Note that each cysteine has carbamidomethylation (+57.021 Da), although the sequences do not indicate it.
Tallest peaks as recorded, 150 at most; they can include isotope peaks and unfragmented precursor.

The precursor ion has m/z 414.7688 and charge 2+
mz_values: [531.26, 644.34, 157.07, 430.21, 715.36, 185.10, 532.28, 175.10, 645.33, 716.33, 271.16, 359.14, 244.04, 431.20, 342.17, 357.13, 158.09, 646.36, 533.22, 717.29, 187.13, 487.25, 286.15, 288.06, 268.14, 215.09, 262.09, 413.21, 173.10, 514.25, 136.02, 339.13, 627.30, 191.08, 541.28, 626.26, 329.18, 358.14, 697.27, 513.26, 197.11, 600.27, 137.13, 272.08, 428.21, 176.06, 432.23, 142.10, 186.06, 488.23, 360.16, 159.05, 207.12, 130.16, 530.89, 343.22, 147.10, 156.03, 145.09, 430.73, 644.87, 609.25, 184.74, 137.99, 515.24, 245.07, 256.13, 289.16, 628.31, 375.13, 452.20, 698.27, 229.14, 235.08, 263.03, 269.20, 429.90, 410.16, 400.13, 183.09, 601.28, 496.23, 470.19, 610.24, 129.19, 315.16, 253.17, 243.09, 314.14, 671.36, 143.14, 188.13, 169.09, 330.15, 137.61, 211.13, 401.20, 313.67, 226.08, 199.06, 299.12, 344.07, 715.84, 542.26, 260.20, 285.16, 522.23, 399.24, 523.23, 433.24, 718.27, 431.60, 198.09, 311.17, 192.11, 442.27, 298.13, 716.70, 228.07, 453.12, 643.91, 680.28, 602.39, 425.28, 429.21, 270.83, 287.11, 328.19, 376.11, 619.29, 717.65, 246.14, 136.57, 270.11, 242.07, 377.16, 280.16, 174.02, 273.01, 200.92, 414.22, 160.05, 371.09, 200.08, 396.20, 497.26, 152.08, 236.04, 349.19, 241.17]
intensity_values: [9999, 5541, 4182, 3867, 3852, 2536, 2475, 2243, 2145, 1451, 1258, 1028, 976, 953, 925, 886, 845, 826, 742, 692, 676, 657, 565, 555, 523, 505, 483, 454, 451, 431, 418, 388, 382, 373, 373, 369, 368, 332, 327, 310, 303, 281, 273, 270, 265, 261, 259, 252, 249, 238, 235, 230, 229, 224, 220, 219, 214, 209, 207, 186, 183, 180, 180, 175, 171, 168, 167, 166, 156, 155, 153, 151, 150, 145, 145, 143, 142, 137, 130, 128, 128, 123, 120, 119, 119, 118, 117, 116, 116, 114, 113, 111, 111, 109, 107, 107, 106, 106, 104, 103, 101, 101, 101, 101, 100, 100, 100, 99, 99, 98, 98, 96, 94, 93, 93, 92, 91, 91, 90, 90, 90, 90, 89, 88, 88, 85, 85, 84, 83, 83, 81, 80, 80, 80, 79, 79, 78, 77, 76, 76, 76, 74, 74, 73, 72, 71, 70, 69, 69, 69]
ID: LAITAAIR - high, 99%
Modifications: none; Elemental formula: C37H69N11O10; Mass error: +0.2 ppm; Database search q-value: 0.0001; Source protein: Fructose-1,6-bisphosphate aldolase (Tery_4099, Q10XB7); Taxon: Trichodesmium erythraeum; Precursor neutral mass: 827.523 Da; Residues whose order the peaks leave open: none
What each peak is:
mz,ion
175.10,y1 +R
288.06,y2 +I
359.14,y3 +A
430.21,y4 +A
531.26,y5 +T
644.34,y6 +I
715.36,y7 +A
185.10,b2 +LA
541.28,b6
271.16,y2-NH3
342.17,y3-NH3
514.25,y5-NH3
627.30,y6-NH3
157.07,a2 or y1-H2O
360.16,y3+i
515.24,y5-NH3+i
532.28,y5+i
542.26,b6+i
628.31,y6-NH3+i

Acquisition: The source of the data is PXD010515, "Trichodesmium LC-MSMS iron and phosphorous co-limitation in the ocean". Biological source: Trichodesmium erythraeum IMS101. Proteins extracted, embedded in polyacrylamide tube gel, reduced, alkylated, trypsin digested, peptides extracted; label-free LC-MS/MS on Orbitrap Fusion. Conditions of this sample: strain: IMS101. Proteins were cut into peptides with trypsin. Instrument: Orbitrap Fusion. Fragment m/z values are accurate only to about 0.5.